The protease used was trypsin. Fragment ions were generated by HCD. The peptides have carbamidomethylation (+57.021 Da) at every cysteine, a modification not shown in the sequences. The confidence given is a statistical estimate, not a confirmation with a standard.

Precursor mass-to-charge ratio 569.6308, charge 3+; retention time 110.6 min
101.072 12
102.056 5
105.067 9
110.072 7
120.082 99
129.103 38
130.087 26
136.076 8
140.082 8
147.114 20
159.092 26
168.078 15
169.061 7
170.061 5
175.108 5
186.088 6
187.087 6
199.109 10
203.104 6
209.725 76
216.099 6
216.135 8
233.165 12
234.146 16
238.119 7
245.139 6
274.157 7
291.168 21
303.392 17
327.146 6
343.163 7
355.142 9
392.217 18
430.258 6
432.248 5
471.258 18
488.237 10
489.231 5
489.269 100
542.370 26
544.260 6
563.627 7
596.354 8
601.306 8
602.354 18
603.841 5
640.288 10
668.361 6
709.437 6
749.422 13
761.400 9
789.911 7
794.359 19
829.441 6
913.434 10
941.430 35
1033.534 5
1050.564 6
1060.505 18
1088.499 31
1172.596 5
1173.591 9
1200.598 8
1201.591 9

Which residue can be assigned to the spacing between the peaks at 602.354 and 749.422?
The gap is 147.068, which matches phenylalanine (F), residue mass 147.068.

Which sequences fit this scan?
QGWERPGFFLPTGSK
Posterior probability: 0.99
Close rivals: none in contention

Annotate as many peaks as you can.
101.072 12 a1
102.056 5 imm. E
105.067 9 ?
110.072 7 ?
120.082 99 imm. F
129.103 38 y1-H2O
130.087 26 y1-NH3
136.076 8 ?
140.082 8 ?
147.114 20 y1
159.092 26 imm. W
168.078 15 b2-H2O
169.061 7 b2-NH3
170.061 5 ?
175.108 5 ?
186.088 6 b2
187.087 6 ?
199.109 10 int. PT
203.104 6 ?
209.725 76 ?
216.099 6 ?
216.135 8 y2-H2O
233.165 12 ?
234.146 16 y2
238.119 7 ?
245.139 6 y5++
274.157 7 ?
291.168 21 y3
303.392 17 ?
327.146 6 ?
343.163 7 int. PTGS
355.142 9 b3-NH3
392.217 18 y4
430.258 6 ?
432.248 5 ?
471.258 18 y5-H2O
488.237 10 ?
489.231 5 ?
489.269 100 y5
542.370 26 ?
544.260 6 b9-H2O++
563.627 7 p-H2O+++
596.354 8 ?
601.306 8 ?
602.354 18 y6
603.841 5 y11++
640.288 10 b5-NH3
668.361 6 y12++
709.437 6 ?
749.422 13 y7
761.400 9 y13++
789.911 7 y14++
794.359 19 b7-NH3
829.441 6 ?
913.434 10 ?
941.430 35 b8-NH3
1033.534 5 y10-NH3
1050.564 6 y10
1060.505 18 ?
1088.499 31 b9-NH3
1172.596 5 ?
1173.591 9 ?
1200.598 8 b10-H2O
1201.591 9 b10-NH3